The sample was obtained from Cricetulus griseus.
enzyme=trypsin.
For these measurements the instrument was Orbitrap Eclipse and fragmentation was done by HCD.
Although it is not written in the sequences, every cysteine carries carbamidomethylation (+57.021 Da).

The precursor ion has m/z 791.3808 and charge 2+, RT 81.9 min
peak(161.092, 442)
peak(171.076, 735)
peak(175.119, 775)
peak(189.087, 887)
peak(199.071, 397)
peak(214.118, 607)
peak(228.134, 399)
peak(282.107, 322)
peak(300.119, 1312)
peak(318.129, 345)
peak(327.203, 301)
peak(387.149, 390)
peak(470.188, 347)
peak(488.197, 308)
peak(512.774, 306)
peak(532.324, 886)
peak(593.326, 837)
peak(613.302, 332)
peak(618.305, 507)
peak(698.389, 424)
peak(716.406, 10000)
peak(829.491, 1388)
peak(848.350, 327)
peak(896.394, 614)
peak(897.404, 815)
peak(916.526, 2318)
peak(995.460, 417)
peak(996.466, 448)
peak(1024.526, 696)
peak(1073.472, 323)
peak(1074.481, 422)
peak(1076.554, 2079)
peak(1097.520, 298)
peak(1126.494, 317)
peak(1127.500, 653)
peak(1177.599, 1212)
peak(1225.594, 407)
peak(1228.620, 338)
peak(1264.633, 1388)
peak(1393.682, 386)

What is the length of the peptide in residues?
It has 14 residues.

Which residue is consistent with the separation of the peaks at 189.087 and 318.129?
The gap amounts to 129.042; the matching residue is glutamate (E) at residue mass 129.043.

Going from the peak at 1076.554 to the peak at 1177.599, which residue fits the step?
Peak-to-peak difference 101.045; matches threonine (T), residue mass 101.048.

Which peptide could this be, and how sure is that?
  TSESTCSLPSPFLR (confidence 99%)

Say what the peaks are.
716.406: y6, 916.526: y8, 1076.554: y9, 829.491: y7, 1264.633: y11, 300.119: b3-H2O, 1177.599: y10, 189.087: b2, 532.324: y4, 175.119: y1, 171.076: b2-H2O, 161.092: a2, 387.149: b4-H2O, 1393.682: y12, 318.129: b3, 848.350: b8-H2O, 488.197: b5-H2O

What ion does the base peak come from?
m/z 716.406 is identified as y6, representing the last 6 residues (PSPFLR), charge 1+.

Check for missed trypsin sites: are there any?
None present.

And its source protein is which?
Proteasome assembly chaperone 1 (Psmg1, G3I054), residues 178 to 191 (not unique: other genes encoding it, 2).

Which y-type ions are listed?
y1, y4, y6, y7, y8, y9, y10, y11 and y12.